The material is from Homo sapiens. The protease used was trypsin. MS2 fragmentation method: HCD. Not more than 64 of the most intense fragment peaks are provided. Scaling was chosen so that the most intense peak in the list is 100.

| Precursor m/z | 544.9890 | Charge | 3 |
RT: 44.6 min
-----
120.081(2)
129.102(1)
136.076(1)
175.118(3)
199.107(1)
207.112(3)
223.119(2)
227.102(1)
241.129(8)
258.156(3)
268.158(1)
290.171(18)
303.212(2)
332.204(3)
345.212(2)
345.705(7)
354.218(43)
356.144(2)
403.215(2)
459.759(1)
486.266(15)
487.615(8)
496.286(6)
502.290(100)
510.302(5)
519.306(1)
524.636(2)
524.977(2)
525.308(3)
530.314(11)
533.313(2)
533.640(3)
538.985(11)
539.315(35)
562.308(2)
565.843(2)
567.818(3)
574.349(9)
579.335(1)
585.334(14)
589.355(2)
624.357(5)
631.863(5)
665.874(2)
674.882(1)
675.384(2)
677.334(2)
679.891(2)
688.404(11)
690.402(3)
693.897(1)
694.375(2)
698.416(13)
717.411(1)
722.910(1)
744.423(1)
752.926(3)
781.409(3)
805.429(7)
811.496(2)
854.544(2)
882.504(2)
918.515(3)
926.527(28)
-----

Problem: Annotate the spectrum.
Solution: 354.218 y5(2+); 539.315 parent-NH3(3+); 926.527 b8; 486.266 b4; 585.334 b5; 698.416 b6; 538.985 parent-H2O(3+); 688.404 y11(2+); 574.349 y9(2+); 241.129 b2-NH3; 805.429 y6-NH3; 345.705 y5-NH3(2+); 631.863 y10(2+); 918.515 y7-NH3; 690.402 y5-NH3; 258.156 b2; 811.496 b7; 679.891 y11-NH3(2+); 589.355 y4-NH3; 120.081 imm(F); 665.874 b11(2+); 345.212 y5-H2O(2+); 403.215 y6-NH3(2+); 303.212 y2; 129.102 y1-H2O; 459.759 y7-NH3(2+)

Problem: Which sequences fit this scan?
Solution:
1) TRIDVLLDTFRRK - near certain, 99%